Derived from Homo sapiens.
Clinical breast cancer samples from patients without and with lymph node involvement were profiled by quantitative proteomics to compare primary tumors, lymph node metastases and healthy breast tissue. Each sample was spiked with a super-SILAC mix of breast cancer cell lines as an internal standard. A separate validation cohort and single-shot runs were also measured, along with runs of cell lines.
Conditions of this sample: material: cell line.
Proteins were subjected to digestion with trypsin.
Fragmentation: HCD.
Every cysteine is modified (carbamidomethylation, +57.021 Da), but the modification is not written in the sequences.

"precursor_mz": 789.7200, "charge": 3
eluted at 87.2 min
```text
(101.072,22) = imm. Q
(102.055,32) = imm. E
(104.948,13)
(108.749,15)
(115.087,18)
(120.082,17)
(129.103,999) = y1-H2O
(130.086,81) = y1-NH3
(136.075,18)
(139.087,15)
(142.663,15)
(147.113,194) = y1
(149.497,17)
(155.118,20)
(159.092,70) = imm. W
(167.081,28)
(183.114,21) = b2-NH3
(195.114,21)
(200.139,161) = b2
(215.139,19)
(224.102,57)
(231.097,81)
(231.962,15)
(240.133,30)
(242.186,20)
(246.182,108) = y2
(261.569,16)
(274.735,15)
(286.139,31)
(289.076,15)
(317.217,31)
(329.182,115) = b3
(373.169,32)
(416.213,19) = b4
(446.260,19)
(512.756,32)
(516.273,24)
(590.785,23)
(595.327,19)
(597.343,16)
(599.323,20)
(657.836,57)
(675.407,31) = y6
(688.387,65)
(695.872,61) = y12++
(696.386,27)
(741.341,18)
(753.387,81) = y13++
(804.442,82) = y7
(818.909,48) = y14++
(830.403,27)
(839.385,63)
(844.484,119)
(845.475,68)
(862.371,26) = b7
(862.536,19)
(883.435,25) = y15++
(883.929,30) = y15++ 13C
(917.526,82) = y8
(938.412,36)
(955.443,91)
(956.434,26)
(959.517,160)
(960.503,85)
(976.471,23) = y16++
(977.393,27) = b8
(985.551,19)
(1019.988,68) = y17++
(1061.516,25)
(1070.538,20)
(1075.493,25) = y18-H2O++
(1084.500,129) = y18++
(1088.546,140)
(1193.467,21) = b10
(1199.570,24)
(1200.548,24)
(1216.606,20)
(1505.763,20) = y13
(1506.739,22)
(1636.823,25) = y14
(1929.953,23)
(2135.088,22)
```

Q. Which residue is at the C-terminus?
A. Lysine, written K.

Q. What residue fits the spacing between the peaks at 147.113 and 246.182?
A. Between the peaks lies a gap of 99.069, matching valine (V), for which the residue mass is 99.068.

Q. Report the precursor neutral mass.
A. 2366.138 Da, where the mass equals 3 times (m/z − 1.00728).

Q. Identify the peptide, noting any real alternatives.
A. AKESWEMN[Deamidated]SEEKLEQSTIVK
Assignment confidence: 99%